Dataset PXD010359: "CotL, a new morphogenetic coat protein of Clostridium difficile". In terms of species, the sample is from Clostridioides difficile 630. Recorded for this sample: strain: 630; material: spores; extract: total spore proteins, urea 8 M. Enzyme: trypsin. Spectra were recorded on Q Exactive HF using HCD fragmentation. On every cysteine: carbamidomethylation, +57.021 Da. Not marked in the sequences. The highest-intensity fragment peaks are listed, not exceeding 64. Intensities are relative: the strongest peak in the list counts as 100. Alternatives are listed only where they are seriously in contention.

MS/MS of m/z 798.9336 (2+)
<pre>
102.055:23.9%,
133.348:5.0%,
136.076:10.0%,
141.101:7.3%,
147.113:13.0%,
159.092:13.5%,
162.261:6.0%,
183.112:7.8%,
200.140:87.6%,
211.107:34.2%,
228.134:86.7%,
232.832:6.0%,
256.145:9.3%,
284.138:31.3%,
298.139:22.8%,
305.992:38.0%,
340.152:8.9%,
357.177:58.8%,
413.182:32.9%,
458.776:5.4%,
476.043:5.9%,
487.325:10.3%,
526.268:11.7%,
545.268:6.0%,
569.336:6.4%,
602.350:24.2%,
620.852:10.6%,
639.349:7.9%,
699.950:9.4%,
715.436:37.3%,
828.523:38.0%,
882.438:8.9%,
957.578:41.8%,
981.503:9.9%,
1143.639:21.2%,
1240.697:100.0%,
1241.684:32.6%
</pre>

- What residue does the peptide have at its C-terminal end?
  K, lysine.

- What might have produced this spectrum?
  NLEPWEILDQVIK
Chance of being right: 99%

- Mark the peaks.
  imm(E)	102.055
y1	147.113
imm(W)	159.092
a2	200.140
b2-17	211.107
b2	228.134
int PW-28	256.145
int PW	284.138
b3-17	340.152
b3	357.177
int EPW	413.182
y4	487.325
int LEPW	526.268
y5	602.350
y10^2	620.852
int PWEIL	639.349
y6	715.436
y7	828.523
b7	882.438
y9	1143.639
y10	1240.697